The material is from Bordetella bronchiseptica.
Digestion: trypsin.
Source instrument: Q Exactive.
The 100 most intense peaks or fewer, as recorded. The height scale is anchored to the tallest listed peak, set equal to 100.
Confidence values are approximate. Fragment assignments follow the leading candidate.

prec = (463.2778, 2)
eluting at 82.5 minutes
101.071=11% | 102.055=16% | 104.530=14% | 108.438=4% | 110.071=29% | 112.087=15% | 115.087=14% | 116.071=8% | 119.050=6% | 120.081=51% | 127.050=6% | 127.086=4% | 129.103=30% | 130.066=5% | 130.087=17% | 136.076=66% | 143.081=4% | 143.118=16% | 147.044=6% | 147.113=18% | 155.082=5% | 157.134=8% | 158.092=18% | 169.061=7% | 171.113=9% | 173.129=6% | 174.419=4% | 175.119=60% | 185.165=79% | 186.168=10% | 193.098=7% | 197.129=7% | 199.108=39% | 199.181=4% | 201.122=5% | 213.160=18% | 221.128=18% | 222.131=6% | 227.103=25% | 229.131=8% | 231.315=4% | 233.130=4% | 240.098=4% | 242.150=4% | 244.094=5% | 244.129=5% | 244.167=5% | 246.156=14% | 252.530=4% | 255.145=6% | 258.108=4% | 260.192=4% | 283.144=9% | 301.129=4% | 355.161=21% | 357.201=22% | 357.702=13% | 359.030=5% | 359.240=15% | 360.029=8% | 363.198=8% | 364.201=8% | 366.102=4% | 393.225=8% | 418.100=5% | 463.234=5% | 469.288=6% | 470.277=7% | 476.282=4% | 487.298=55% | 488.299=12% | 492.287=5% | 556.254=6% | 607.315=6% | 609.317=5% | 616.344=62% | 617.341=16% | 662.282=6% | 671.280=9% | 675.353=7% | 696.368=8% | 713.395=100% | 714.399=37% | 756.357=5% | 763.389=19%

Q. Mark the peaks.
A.
- 713.395: y6
- 185.165: a2
- 616.344: y5
- 175.119: y1
- 487.298: y4
- 199.108: internal PE-CO
- 714.399: y6 13C
- 227.103: internal PE
- 357.201: y6++
- 355.161: internal PEQ
- 158.092: y1-NH3
- 213.160: b2
- 102.055: imm. E
- 359.240: y3
- 112.087: imm. R-NH3
- 246.156: y2
- 357.702: y6++ 13C
- 488.299: y4 13C
- 101.071: imm. Q
- 186.168: a2 13C
- 229.131: y2-NH3
- 696.368: y6-NH3
- 197.129: internal VP
- 470.277: y4-NH3
- 469.288: y4-H2O
- 258.108: internal EQ
- 242.150: internal QI
- 240.098: internal EQ-H2O

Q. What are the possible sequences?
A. LVPEQIAR
Confidence: 99%
Other candidates: none found